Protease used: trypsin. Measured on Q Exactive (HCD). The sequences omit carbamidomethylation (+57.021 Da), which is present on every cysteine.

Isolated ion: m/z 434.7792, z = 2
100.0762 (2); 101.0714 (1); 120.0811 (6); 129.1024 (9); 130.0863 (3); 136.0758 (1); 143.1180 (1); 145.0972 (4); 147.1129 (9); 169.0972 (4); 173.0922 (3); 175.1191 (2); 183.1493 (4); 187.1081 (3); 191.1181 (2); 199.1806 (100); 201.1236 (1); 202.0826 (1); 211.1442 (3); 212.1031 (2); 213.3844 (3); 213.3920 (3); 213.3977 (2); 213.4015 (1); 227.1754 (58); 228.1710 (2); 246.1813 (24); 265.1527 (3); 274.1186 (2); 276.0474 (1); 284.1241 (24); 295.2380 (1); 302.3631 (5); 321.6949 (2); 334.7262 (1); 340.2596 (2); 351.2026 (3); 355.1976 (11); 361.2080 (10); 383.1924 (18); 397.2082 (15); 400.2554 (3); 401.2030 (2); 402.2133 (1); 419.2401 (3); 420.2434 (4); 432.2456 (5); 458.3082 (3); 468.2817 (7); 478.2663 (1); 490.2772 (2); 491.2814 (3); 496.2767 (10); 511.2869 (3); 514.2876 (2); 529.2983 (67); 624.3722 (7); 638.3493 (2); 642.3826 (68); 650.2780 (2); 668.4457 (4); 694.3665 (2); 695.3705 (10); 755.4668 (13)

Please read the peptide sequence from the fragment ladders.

With m/z 434.7792 and charge 2+, the precursor has a neutral mass of 867.544 Da.

Reading the y ions from the C-terminus, with water plus a proton (19.018) as the start:
y1 147.1129: +128.0951 = K
y2 246.1813: +99.0684 = V
y3 361.2080: +115.0267 = D
y4 432.2456: +71.0376 = A
y5 529.2983: +97.0527 = P
y6 642.3826: +113.0843 = L/I
y7 755.4668: +113.0842 = L/I
From the last y ion to the intact peptide (MH+): 113.08 = L/I

From the N-terminus, the b series, with one proton (1.007) as its origin:
b2 227.1754: +226.1681 = tentatively L/I + L/I
b3 340.2596: +113.0842 = L/I

Record: peptide IILPADVK, matched; mass 867.543 Da, calculated. The ladders do not distinguish L from I.

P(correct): 0.99
Peak labels: {"a2+": 199.18, "y6+": 642.38, "y5+": 529.30, "b2+": 227.18, "int(PAD)": 284.12, "y2+": 246.18, "int(PADV)": 383.19, "int(LPAD)": 397.21, "y7+": 755.47, "y3+": 361.21, "y1-H2O+": 129.10, "y1+": 147.11, "y6-H2O+": 624.37, "y4+": 432.25, "int(LP-CO)": 183.15, "int(PA)": 169.10, "int(LP)": 211.14, "y5++": 265.15, "y5-H2O+": 511.29, "y1-NH3+": 130.09, "y2-H2O+": 228.17, "b3+": 340.26, "y6++": 321.69}